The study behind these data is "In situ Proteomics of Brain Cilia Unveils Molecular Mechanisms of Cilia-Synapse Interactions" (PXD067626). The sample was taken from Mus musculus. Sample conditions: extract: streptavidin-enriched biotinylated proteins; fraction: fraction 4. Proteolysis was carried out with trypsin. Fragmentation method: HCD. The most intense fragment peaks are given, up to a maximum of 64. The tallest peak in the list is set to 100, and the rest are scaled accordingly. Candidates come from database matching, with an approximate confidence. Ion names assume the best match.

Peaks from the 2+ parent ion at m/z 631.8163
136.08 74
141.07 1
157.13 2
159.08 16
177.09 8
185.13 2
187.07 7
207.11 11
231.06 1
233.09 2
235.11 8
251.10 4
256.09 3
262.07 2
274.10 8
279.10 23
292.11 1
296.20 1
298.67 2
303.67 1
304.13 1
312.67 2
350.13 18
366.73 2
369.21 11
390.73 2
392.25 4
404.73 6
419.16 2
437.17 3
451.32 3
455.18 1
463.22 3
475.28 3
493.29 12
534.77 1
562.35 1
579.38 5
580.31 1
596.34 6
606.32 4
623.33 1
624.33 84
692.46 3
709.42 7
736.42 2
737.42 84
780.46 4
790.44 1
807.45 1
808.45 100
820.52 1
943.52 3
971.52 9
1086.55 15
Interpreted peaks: {"y2": 177.09, "y3": 292.11, "y4": 455.18, "b1": 392.25, "b2": 493.29, "b3": 624.33, "b4": 737.42, "b5": 808.45, "b6": 971.52, "b7": 1086.55, "y2-H2O": 159.08, "y3-H2O": 274.10, "y4-H2O": 437.17, "b2-H2O": 475.28, "b3-H2O": 606.32, "b5-H2O": 790.44, "a3": 596.34, "a4": 709.42, "a5": 780.46, "a6": 943.52, "internal LA-CO": 157.13, "internal LA": 185.13, "internal DA": 187.07, "internal AY-CO": 207.11, "internal AY": 235.11, "internal YD-CO": 251.10, "internal YD": 279.10, "internal AYD": 350.13, "internal LAYD": 463.22, "Y immonium": 136.08}
Ranked matches:
1) [+304.2071]-STMLAYDAS (confidence 0.99)
Calculated monoisotopic mass: 1261.6185 Da; Share of listed intensity explained: 90%; Backbone bonds with an ion: 7 of 8; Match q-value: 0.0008; Source protein: Gamma-aminobutyric acid receptor subunit beta-2 (Gabrb2, P63137); Protein positions: 429-437; Organism: Mus musculus; Order not shown by the fragments: A8-S9